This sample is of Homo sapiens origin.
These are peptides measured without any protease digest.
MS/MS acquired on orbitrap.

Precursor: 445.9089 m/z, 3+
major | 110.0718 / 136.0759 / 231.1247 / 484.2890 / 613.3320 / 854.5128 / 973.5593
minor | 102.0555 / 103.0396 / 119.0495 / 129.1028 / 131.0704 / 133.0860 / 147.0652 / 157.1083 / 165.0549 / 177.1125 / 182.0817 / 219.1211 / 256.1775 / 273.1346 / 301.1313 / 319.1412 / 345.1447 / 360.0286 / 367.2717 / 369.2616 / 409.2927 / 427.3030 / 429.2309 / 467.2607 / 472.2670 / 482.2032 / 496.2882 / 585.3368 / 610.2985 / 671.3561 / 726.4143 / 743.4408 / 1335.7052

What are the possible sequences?
  RVLDELKHYY 99%

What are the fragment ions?
- 102.0555: E immonium
- 110.0718: H immonium
- 136.0759: Y immonium
- 182.0817: y1+
- 256.1775: b2+
- 273.1346: int(HY-CO)
- 301.1313: int(HY)
- 345.1447: y2+
- 369.2616: b3+
- 467.2607: b4-NH3+
- 482.2032: y3+
- 484.2890: b4+
- 496.2882: b8++
- 585.3368: a5+
- 610.2985: y4+
- 613.3320: b5+
- 726.4143: b6+
- 854.5128: b7+
- 973.5593: b8-H2O+
- 1335.7052: parent+

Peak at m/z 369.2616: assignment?
The signal at m/z 369.2616 is annotated b3+: the first 3 residues (RVL), charge 1+.

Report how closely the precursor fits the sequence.
The calculated m/z comes out at 445.9067, for an error of +4.9 ppm.

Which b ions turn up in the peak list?
b2, b3, b4, b5, b6, b7 and b8.